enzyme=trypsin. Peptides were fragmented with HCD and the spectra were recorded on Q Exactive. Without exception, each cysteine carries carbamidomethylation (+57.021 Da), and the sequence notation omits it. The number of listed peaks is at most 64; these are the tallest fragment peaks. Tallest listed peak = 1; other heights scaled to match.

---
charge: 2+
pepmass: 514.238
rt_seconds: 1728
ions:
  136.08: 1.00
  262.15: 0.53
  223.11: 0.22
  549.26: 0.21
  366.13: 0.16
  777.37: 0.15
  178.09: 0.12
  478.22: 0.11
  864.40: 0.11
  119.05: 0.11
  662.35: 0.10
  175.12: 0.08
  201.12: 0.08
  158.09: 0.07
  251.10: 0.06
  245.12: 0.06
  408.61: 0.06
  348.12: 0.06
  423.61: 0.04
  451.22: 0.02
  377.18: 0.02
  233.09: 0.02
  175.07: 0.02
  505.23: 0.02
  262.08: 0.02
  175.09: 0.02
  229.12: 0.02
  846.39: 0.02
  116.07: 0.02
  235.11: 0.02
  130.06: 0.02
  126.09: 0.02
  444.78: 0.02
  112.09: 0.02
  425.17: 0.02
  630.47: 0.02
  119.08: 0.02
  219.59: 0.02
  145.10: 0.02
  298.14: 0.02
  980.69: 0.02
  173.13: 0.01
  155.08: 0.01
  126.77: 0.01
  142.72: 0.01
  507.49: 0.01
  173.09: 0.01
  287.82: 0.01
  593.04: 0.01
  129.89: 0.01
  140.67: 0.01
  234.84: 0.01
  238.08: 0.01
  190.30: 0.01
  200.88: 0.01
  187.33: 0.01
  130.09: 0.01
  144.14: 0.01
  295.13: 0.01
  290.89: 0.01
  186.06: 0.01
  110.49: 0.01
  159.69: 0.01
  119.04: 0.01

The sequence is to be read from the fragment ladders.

The precursor ion at m/z 514.238 carries charge 2+, so its neutral mass is 1026.461 Da.

y series (read from the C-terminus; start 19.018, water plus a proton):
y1 175.12: +156.10 = R
y2 262.15: +87.03 = S
y3 377.18: +115.03 = D
y4 478.22: +101.04 = T
y5 549.26: +71.04 = A
y6 662.35: +113.09 = L/I
y7 777.37: +115.02 = D
y8 864.40: +87.03 = S
End of the y ladder to MH+: 163.07 = Y

For the b series, read from the N-terminus and start from a proton (1.007):
b2 251.10: +250.09 = a gap (could be S + Y, in either order)
b3 366.13: +115.03 = D

Assigned peptide YSDLATDSR, theoretical mass 1026.462 Da. The steps do not tell L from I, so the letters chosen there are not shown by the ladders.

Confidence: 0.99
Marked peaks:
- 112.09: R-NH3 immonium
- 136.08: Y immonium
- 145.10: int. AT-CO
- 155.08: int. AT-H2O
- 158.09: y1-NH3
- 173.09: int. AT
- 175.12: y1
- 201.12: int. DL-CO
- 223.11: a2
- 229.12: int. DL
- 233.09: b2-H2O
- 245.12: y2-NH3
- 251.10: b2
- 262.15: y2
- 348.12: b3-H2O
- 366.13: b3
- 377.18: y3
- 478.22: y4
- 505.23: prec-H2O 2+
- 549.26: y5
- 662.35: y6
- 777.37: y7
- 846.39: y8-H2O
- 864.40: y8